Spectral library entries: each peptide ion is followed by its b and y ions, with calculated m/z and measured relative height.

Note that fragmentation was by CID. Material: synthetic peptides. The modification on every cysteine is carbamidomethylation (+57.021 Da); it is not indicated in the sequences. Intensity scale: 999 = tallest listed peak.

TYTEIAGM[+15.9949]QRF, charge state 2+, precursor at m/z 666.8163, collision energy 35
265.118 118 b2
322.187 94 y2
366.166 59 b3
419.716 35 y7^2
450.246 247 y3
484.237 35 y8^2
495.209 153 b4
534.761 329 y9^2
584.277 987 b10^2
597.281 141 y4
608.293 259 b5
616.292 59 y10^2
654.303 999 y5
679.330 141 b6
725.340 987 y6
736.351 47 b7
838.424 306 y7
883.387 94 b8
967.467 153 y8
1011.445 71 b9
1068.514 247 y9

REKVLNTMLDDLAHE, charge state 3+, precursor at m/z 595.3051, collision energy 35
235.124 10 y4^2
285.119 250 y2
286.151 90 b2
313.703 40 b5^2
350.151 30 y6^2
356.156 100 y3
370.724 50 b6^2
406.693 20 y7^2
414.246 60 b3
421.248 90 b7^2
469.241 350 y4
472.213 120 y8^2
486.768 230 b8^2
513.314 220 b4
522.737 160 y9^2
543.310 100 b9^2
579.758 110 y10^2
584.267 260 y5
600.824 80 b10^2
626.398 170 b5
636.300 40 y11^2
658.337 490 b11^2
685.835 40 y12^2
699.294 500 y6
714.879 90 b12^2
740.441 140 b6
749.882 30 y13^2
750.398 380 b13^2
812.378 749 y7
814.403 120 y14^2
818.927 999 b14^2
841.489 50 b7
943.419 220 y8
972.530 80 b8
1044.467 110 y9
1158.510 30 y10

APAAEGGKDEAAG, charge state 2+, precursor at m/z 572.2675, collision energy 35
169.097 40 b2
240.134 160 b3
311.171 160 b4
352.664 10 y8^2
399.193 60 b9^2
440.214 340 b5
462.183 30 y5
463.714 70 b10^2
488.223 20 y11^2
497.235 90 b6
499.233 500 b11^2
534.751 999 b12^2
536.749 350 y12^2
554.257 220 b7
590.278 40 y6
647.299 100 y7
682.352 50 b8
704.321 500 y8
797.379 40 b9
833.364 310 y9
904.401 180 y10
926.421 90 b10
975.438 190 y11
997.458 260 b11

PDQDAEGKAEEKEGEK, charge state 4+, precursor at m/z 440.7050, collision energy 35
147.113 60 y1
167.092 10 y3^2
213.087 110 b2
240.457 50 y6^3
295.661 60 y5^2
333.177 140 y3
341.146 110 b3
349.849 20 y9^3
360.182 509 y6^2
368.856 999 y10^3
411.870 60 y11^3
421.188 110 b8^2
424.703 60 y7^2
456.173 500 b4
460.222 170 y8^2
462.219 180 y4
473.891 60 y13^3
476.548 70 b13^3
495.555 20 b14^3
516.578 130 y14^3
521.228 210 b10^2
524.269 50 y9^2
527.210 170 b5
538.569 180 b15^3
552.780 619 y10^2
554.920 519 y15^3
585.749 80 b11^2
590.314 50 y5
617.302 150 y11^2
649.797 60 b12^2
652.820 70 y12^2
656.252 170 b6
710.334 250 y13^2
713.274 30 b7
714.318 10 b13^2
719.357 20 y6
841.369 20 b8
919.437 30 y8

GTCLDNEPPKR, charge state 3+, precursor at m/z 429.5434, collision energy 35
159.076 100 b2
175.119 40 y1
249.163 240 y4^2
303.214 190 y2
313.685 20 y5^2
319.107 60 b3
370.706 120 y6^2
400.267 70 y3
484.762 490 y8^2
497.319 160 y4
547.218 40 b5
556.756 110 b10^2
564.777 999 y9^2
615.301 20 y10^2
626.362 20 y5

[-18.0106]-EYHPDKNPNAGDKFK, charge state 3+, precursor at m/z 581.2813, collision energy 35
211.642 40 y3^2
294.181 80 y2
333.184 10 y6^2
412.162 819 b3
422.276 140 y3
433.693 40 b7^2
438.732 260 y8^2
482.220 50 b8^2
495.754 40 y9^2
509.214 50 b4
537.303 60 y4
539.241 170 b9^2
559.801 230 y10^2
574.760 40 b10^2
594.325 170 y5
603.270 20 b11^2
617.315 40 y11^2
624.241 90 b5
660.784 300 b12^2
665.362 999 y6
724.831 160 b13^2
734.371 20 y13^2
752.336 120 b6
779.405 60 y7
798.365 360 b14^2
866.379 120 b7
876.457 160 y8
990.500 40 y9